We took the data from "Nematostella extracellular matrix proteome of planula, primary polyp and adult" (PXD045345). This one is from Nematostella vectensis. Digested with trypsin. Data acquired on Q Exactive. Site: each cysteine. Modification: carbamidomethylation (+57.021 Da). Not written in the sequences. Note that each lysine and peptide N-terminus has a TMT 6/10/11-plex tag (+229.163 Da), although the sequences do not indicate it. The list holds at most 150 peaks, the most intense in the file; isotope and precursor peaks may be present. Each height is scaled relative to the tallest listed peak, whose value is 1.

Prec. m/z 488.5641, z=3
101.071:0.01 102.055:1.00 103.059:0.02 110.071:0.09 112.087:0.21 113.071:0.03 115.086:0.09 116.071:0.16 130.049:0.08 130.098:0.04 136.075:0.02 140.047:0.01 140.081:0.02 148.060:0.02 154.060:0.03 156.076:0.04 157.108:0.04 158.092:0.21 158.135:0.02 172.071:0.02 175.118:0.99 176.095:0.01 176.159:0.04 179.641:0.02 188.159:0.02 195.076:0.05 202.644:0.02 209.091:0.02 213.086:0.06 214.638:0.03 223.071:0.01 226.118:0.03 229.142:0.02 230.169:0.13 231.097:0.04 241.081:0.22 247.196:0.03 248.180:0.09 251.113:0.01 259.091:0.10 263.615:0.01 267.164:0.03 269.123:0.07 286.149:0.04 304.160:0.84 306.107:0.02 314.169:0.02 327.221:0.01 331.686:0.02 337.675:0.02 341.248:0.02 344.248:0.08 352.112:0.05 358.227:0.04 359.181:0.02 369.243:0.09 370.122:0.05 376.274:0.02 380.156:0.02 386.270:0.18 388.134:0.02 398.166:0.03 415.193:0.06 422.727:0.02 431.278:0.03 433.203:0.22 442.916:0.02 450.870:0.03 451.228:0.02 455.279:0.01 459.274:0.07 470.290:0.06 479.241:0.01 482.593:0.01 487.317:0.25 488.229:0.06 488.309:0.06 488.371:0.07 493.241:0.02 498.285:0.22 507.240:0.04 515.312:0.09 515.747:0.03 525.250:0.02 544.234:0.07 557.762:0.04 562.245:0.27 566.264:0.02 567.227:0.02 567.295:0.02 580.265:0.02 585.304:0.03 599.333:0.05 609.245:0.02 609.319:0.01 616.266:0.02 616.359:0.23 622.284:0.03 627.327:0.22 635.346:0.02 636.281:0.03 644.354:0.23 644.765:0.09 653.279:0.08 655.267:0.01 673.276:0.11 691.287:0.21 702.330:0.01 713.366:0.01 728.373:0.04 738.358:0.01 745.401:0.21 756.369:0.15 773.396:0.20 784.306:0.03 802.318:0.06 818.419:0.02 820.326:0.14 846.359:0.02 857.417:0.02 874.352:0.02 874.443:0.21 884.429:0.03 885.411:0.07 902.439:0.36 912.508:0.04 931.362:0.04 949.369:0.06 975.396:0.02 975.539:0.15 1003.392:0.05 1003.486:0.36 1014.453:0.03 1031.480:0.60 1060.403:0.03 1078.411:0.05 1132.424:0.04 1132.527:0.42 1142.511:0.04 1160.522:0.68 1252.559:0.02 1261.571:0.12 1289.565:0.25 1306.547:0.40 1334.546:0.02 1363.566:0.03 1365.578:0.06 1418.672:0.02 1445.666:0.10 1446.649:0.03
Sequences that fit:
1. REEEEEEER 0.99
Formula: C55[13C]4H95N16[15N]O26
Monoisotopic mass: 1462.6739 Da
Precursor mass error: -2.3 ppm
Intensity explained: 71%
Backbone bonds with an ion: 8 of 8
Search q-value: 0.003
Neutral mass: 1462.670 Da
Peptide ends: one end was not made by the enzyme
Order not fixed by the main ion series: none
Assignments: immonium E 102.055, immonium E+i 103.059, immonium R-17 112.087, y_1-18 157.108, y_1-17 158.092, y_1 175.118, intact tag 230.169, int(EE-28) 231.097, int(EE-18) 241.081, int(EE) 259.091, y_2-18 286.149, y_2 304.160, b_3-17^2 314.169, int(EEE-18) 370.122, b_1 386.270, int(EEE) 388.134, y_3-18 415.193, y_3 433.203, b_2-17 498.285, b_6-18^2 507.240, b_2 515.312, y_4-18 544.234, y_4 562.245, a_3 616.359, b_3-17 627.327, b_8-18^2 636.281, b_3 644.354, y_5-18 673.276, y_5 691.287, a_4 745.401, b_4-17 756.369, b_4 773.396, y_6-18 802.318, y_6 820.326, a_5 874.443, b_5-18 884.429, b_5-17 885.411, b_5 902.439, y_7-18 931.362, y_7 949.369, a_6 1003.486, b_6-17 1014.453, b_6 1031.480, y_8-18 1060.403, y_8 1078.411, a_7 1132.527, b_7-18 1142.511, b_7 1160.522, a_8 1261.571, b_8 1289.565